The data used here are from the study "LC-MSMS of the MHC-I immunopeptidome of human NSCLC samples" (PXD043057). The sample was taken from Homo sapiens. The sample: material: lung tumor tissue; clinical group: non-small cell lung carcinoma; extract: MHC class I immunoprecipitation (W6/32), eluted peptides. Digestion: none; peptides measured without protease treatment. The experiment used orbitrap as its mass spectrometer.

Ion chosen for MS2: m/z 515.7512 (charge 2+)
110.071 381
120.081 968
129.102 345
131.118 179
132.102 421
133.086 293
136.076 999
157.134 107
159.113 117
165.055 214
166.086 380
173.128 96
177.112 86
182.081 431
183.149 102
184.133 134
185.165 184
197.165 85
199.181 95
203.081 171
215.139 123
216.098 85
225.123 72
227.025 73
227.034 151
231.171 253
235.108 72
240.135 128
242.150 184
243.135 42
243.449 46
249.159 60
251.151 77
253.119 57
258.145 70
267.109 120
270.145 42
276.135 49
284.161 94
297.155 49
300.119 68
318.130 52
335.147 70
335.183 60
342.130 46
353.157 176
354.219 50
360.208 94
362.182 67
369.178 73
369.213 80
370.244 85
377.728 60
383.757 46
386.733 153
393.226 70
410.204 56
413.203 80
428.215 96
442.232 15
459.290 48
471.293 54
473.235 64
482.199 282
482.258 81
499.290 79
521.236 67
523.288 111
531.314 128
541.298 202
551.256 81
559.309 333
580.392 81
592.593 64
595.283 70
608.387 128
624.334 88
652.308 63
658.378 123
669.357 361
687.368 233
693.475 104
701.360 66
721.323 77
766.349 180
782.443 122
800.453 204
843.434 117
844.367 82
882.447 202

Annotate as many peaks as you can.
y1+ +F (166.086); b2+ +SQ (216.098); b3+ +H (353.157); b4+ +E (482.199); b5+ +L (595.283); b6+ +G (652.308); b7+ +N (766.349); b3-H2O+ (335.147); immonium H (110.071); immonium F (120.081)

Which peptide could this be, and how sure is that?
SQHELGNVF
Match confidence: 99%
Alternatives: -

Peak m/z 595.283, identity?
Identity of m/z 595.283: b5+ - the first 5 residues (SQHEL), charge 1+.

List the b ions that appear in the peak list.
b2, b3, b4, b5, b6 and b7.

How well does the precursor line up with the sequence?
The calculated value is m/z 515.7513, and the resulting error is -0.1 ppm.

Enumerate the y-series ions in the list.
y1.